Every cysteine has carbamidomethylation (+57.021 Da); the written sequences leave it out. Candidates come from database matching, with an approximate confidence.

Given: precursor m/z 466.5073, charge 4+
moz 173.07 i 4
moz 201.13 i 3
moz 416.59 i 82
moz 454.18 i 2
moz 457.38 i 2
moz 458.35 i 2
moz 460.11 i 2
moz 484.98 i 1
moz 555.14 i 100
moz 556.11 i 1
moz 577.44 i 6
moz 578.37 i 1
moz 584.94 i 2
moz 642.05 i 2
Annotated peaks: -
Plausible peptides: unidentified
Observed mass: 1862.000 Da

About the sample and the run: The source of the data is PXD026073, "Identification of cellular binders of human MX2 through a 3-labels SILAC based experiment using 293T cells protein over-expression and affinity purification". The sample derives from Homo sapiens. Experimental condition: strain: 293T; material: cell lysate; extract: streptavidin affinity purification. The digestion used trypsin. These spectra were measured on LTQ Orbitrap Velos. The fragment scans are low resolution (about ±0.5 m/z).